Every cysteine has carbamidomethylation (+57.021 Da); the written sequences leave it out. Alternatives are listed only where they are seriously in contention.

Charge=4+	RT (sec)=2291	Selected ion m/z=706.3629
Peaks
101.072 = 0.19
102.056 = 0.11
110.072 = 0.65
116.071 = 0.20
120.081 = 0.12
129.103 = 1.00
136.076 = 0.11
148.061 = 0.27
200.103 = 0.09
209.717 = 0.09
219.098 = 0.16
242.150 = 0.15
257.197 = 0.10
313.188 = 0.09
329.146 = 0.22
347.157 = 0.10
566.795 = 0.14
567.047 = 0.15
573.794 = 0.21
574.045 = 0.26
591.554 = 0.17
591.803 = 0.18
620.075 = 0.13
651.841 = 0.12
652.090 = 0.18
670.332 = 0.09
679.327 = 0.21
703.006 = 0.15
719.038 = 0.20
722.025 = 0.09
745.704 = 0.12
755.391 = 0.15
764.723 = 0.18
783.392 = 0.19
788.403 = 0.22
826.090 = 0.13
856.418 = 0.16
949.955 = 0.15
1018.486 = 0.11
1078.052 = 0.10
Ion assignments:
148.06  y1 +E
219.10  y2 +A
347.16  y3 +Q
257.20  b2 +KK
129.10  b2²⁺
1078.05  b19²⁺
719.04  b19³⁺
764.72  b20³⁺ +H
788.40  b21³⁺ +A
826.09  b22³⁺ +L
329.15  y3-H2O
200.10  AQ internal
242.15  LQ internal
313.19  ALQ internal
101.07  imm(Q)
102.06  imm(E)
110.07  imm(H)
Matches: {"KKAALDAQRMADELRAEQEHALQAE": "fairly high"}
Observed mass: 2821.422 Da | Order taken from the database: A3-E19

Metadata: The sample derives from Macrostomum lignano. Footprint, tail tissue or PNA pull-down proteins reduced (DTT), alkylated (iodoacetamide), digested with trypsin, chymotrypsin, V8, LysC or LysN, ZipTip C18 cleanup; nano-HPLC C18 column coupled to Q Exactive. Recorded for this sample: strain: DV1; material: tail tissue; extract: deglycosylated. Cleaved with Lys-N. Recorded with HCD fragmentation (instrument: Q Exactive).